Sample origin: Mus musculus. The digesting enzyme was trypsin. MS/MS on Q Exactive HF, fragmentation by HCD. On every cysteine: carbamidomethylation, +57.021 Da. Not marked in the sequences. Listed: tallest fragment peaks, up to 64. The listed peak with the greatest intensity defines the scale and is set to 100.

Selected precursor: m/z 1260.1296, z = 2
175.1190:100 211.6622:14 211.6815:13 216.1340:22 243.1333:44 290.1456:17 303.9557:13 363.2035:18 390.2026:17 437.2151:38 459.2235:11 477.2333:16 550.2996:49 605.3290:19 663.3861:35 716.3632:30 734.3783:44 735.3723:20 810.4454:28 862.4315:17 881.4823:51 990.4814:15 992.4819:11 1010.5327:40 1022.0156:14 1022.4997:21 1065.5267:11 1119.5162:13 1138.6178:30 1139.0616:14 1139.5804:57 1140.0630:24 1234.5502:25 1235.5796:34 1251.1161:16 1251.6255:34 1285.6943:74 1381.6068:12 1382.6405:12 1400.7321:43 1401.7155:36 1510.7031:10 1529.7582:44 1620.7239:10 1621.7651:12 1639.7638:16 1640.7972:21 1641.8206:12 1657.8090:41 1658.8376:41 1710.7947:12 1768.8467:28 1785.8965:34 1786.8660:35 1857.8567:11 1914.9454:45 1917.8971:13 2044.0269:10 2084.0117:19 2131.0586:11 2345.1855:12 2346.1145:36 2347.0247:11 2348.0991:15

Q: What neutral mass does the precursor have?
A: That works out to 2518.245 Da: (m/z − 1.00728) × 2.

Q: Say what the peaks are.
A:
- y1, 175.1190
- y2, 290.1456
- y3, 437.2151
- y4, 550.2996
- y5, 663.3861
- y6, 810.4454
- y7, 881.4823
- y8, 1010.5327
- y9, 1138.6178
- y10, 1285.6943
- y11, 1400.7321
- y12, 1529.7582
- y13, 1657.8090
- y14, 1785.8965
- y15, 1914.9454
- y16^2, 1022.0156
- y17^2, 1065.5267
- y18^2, 1139.0616
- b2, 243.1333
- b3, 390.2026
- b4, 477.2333
- b5, 605.3290
- b6, 734.3783
- b7, 862.4315
- b8, 990.4814
- b9, 1119.5162
- b10, 1234.5502
- b11, 1381.6068
- y13-NH3, 1640.7972
- y14-NH3, 1768.8467
- b4-H2O, 459.2235
- b6-H2O, 716.3632
- b13-H2O, 1620.7239
- b13-NH3, 1621.7651
- precursor-H2O^2, 1251.1161
- precursor-NH3^2, 1251.6255
- int(SK), 216.1340
- int(FSK), 363.2035

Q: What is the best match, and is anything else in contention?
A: IEFSKEQQEDFKEAFLLFDR - 0.99

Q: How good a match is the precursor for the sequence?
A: The calculated value is m/z 1260.1263, and the resulting error is +2.6 ppm.

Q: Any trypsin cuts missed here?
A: 2, on the C-terminal side of K5 and K12.